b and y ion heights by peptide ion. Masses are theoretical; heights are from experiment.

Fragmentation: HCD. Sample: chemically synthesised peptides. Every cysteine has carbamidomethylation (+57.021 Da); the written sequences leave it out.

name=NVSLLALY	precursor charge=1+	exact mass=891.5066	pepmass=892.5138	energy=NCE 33
mz,Rel. Int.,assignment
214.119,10000,b2
295.165,2727,y2
301.151,4849,b3
414.235,4849,b4
527.319,4395,b5
598.356,5908,b6

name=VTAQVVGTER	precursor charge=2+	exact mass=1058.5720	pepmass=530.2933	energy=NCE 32
mz,Rel. Int.,assignment
175.119,800,y1
201.123,3201,b2
272.160,200,b3
281.153,200,y5^2
304.162,300,y2
394.717,200,y7^2
400.219,2200,b4
405.209,500,y3
462.231,5698,y4
499.287,900,b5
561.299,10000,y5
660.367,8799,y6
788.426,4800,y7
859.463,9302,y8
960.511,2600,y9

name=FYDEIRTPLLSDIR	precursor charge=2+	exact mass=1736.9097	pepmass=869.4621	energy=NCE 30
mz,Rel. Int.,assignment
175.119,741,y1
288.203,10000,y2
592.362,741,y10^2
656.883,1111,y11^2
813.483,370,y7
914.531,370,y8
1450.721,4814,b12

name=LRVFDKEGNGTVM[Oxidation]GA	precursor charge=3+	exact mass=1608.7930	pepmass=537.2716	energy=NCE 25
mz,Rel. Int.,assignment
147.076,8398,y2
270.192,700,b2
294.112,3401,y3
369.261,200,b3
393.180,300,y4
444.751,400,b7^2
473.261,200,b8^2
530.283,400,b9^2
558.793,900,b10^2
609.317,2700,b11^2
631.356,1500,b5
658.852,10000,b12^2
732.369,5801,b13^2
759.451,400,b6
760.880,2600,b14^2
888.494,400,b7

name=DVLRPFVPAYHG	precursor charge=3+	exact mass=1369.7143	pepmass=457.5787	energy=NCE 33
mz,Rel. Int.,assignment
213.098,10000,y2
215.103,2100,b2
242.648,400,b4^2
272.629,7202,y5^2
291.174,700,b5^2
328.187,100,b3
364.708,200,b6^2
376.162,2900,y3
414.242,300,b7^2
444.224,100,y8^2
447.199,2500,y4
484.288,1899,b4
522.275,300,y9^2
544.251,7900,y5
578.817,2600,y10^2
579.819,700,b10^2
581.341,200,b5
643.320,200,y6
728.409,7402,b6
827.477,1200,b7
887.441,200,y8

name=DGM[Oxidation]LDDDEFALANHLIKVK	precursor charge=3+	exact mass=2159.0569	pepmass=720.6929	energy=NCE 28
mz,Rel. Int.,assignment
147.113,700,y1
173.056,500,b2
246.181,700,y2
320.091,6299,b3
374.276,1000,y3
433.175,500,b4
461.795,300,y8^2
487.360,400,y4
518.337,400,y9^2
548.202,300,b5
553.856,400,y10^2
600.444,300,y5
627.390,600,y11^2
691.911,800,y12^2
737.503,200,y6
749.425,1100,y13^2
806.938,3000,y14^2
851.546,600,y7
864.452,10000,y15^2
920.994,8999,y16^2
994.512,300,y17^2
1035.667,800,y9
1106.704,600,y10
1253.773,300,y11

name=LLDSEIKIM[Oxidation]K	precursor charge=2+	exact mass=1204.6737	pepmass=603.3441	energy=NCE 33
mz,Rel. Int.,assignment
147.113,1200,y1
227.175,5098,b2
294.148,2600,y2
342.202,2100,b3
389.231,700,y6^2
407.232,2900,y3
429.234,300,b4
432.747,1700,y7^2
490.260,3000,y8^2
530.291,500,b9^2
535.327,4099,y4
546.802,3301,y9^2
558.277,1300,b5
648.411,3401,y5
671.361,300,b6
777.454,1300,y6
799.456,800,b7
864.486,4199,y7
912.540,500,b8
979.513,10000,y8
1059.575,200,b9
1092.597,1400,y9